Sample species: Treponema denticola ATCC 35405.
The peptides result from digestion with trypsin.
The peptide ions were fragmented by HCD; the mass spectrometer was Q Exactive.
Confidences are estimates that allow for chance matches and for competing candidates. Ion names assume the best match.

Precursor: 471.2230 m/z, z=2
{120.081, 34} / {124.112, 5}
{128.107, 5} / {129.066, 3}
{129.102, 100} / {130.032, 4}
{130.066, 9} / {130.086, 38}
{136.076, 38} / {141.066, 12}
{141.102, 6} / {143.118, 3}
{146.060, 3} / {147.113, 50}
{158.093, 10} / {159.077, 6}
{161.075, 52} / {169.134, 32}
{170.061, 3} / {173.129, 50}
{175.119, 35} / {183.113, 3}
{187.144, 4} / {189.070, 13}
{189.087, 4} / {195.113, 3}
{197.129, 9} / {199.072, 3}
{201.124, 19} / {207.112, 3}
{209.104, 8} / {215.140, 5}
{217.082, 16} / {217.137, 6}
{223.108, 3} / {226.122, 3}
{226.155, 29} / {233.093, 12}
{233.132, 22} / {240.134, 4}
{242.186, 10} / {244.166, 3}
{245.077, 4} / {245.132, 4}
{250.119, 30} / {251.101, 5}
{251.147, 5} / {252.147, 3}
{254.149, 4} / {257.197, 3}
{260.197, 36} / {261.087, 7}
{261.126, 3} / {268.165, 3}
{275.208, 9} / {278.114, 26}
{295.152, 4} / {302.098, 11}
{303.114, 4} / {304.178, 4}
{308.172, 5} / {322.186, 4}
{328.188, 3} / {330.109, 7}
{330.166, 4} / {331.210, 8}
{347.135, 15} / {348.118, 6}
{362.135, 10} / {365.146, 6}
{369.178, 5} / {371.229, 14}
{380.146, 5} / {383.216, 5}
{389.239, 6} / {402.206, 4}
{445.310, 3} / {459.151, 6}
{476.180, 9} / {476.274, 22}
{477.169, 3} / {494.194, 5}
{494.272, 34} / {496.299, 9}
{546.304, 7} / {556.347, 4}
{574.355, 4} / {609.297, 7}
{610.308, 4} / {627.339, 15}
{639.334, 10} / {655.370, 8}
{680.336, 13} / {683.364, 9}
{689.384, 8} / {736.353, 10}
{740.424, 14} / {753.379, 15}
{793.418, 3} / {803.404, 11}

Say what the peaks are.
{"y(1)": 147.11, "y(2)": 260.20, "y(3)": 389.24, "y(4)": 476.27, "y(5)": 639.33, "y(6)": 753.38, "b(2)": 189.07, "b(3)": 303.11, "y(1)-H2O": 129.10, "y(1)-NH3": 130.09, "y(2)-H2O": 242.19, "y(3)-H2O": 371.23, "y(6)-NH3": 736.35, "a(2)": 161.08, "internal-SEL": 330.17, "internal-NYS-H2O": 347.14, "internal-YSE-H2O": 362.14, "internal-NYS": 365.15, "internal-YSE": 380.15, "Imm-Y": 136.08}

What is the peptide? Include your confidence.
GMNYSELK
ID confidence: 0.99
Also possible: none